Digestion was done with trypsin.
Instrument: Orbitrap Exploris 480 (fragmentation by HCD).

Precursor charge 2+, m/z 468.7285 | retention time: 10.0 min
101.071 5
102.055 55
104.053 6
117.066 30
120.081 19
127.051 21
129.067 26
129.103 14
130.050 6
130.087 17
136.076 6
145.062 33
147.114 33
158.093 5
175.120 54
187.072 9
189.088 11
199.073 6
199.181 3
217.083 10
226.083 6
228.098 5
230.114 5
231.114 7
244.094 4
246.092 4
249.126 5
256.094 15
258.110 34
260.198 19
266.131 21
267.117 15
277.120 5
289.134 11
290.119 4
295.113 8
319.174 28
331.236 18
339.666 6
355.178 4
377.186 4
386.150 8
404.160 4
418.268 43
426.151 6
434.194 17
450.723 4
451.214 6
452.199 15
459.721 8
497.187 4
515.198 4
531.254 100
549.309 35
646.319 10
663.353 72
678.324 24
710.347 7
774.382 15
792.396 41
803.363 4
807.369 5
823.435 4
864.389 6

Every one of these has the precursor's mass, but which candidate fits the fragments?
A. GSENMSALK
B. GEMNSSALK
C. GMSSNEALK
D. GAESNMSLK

A, sequence GSENMSALK.

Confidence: 0.99
What each peak is: 102.055 imm E, 104.053 imm M, 117.066 a2, 127.051 b2-H2O, 129.103 y1-H2O, 130.087 y1-NH3, 145.062 b2, 147.114 y1, 189.088 internal-SE-CO, 199.073 internal-SE-H2O, 217.083 internal-SE, 226.083 internal-EN-H2O, 244.094 internal-EN, 246.092 internal-NM, 256.094 b3-H2O, 260.198 y2, 290.119 internal-MSA, 331.236 y3, 404.160 internal-NMSA, 418.268 y4, 459.721 precursor-H2O++, 549.309 y5, 646.319 y6-NH3, 663.353 y6, 774.382 y7-H2O, 792.396 y7